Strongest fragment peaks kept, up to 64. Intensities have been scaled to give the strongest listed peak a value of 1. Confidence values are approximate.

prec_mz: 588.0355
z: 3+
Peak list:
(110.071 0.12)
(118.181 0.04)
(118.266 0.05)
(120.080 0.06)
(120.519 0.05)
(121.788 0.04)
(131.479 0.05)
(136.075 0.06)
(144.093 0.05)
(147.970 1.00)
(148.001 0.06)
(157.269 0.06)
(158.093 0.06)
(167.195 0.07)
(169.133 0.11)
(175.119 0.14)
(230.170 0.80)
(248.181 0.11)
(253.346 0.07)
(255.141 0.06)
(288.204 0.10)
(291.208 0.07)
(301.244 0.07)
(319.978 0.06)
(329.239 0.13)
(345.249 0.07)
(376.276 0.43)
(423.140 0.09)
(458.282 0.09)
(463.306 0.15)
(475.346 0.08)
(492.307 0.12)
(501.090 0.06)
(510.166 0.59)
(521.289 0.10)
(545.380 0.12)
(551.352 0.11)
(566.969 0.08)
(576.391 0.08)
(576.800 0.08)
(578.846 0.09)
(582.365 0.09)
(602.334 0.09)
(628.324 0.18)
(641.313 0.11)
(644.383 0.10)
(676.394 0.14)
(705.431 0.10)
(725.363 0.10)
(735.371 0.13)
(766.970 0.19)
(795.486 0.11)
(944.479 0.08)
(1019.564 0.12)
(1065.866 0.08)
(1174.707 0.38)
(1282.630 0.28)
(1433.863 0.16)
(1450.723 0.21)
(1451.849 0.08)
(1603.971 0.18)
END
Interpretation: (+229.16)-VEELK(+229.16)ETVK(+229.16)
Confidence in the match: secure, 99%
PTMs: a TMT 6/10/11-plex tag on the N-terminus, a TMT 6/10/11-plex tag on K5 and a TMT 6/10/11-plex tag on K9 | Formula: C71[13C]12H143N14[15N]3O23 | Monoisotopic mass: 1761.0856 Da | Intensity explained: 24% | Source protein: CCR4-NOT transcription complex subunit 1 (CNOT1, A0A8C0LYT3) | Location: 1115-1123 | Precursor neutral mass: 1761.085 Da | Residues the ladder does not order: E3-K5
Interpreted peaks: cleaved tag at 230.170, y1 at 376.276, y8 at 1433.863, b1 at 329.239, y4 at 705.431, b7(2+) at 644.383, b2 at 458.282, precursor-17(3+) at 582.365, y3 at 576.391, y2 at 475.346, a1 at 301.244

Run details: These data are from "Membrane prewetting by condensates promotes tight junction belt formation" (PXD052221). organism=Canis lupus familiaris. Sample details: strain: MDCK-II. The digestion used trypsin. These spectra were measured on Orbitrap Fusion Lumos.